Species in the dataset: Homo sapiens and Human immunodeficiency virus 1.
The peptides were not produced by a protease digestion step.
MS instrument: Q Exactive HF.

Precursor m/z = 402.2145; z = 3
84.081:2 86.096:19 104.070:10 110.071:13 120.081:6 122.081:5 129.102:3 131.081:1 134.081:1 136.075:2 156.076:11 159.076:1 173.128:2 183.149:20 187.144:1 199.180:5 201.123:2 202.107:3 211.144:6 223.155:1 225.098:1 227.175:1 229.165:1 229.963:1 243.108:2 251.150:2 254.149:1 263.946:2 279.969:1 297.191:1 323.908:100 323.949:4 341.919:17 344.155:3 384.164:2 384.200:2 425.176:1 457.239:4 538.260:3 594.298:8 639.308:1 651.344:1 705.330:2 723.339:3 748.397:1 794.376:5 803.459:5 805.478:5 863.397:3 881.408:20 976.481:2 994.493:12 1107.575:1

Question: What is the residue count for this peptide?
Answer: 11 amino acid residues.

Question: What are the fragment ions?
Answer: 86.096 [imm L/I] | 110.071 [imm H] | 131.081 [internal SA-28] | 156.076 [y1] | 159.076 [internal SA] | 173.128 [internal IS-28] | 183.149 [a2] | 199.180 [internal II-28] | 201.123 [internal IS] | 211.144 [b2] | 223.155 [internal HL-28] | 225.098 [y2-18] | 227.175 [internal II] | 243.108 [y2] | 251.150 [internal HL] | 344.155 [y3] | 425.176 [internal SAEH] | 457.239 [y4] | 594.298 [y5] | 705.330 [y6-18] | 723.339 [y6] | 748.397 [b7] | 794.376 [y7] | 863.397 [y8-18] | 881.408 [y8] | 976.481 [y9-18] | 994.493 [y9] | 1107.575 [y10]

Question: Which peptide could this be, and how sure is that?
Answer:
1. PIISAEHLTSH (0.99)

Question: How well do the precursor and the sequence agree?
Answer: The theoretical value, m/z 402.2155, yields a relative error of -2.6 ppm.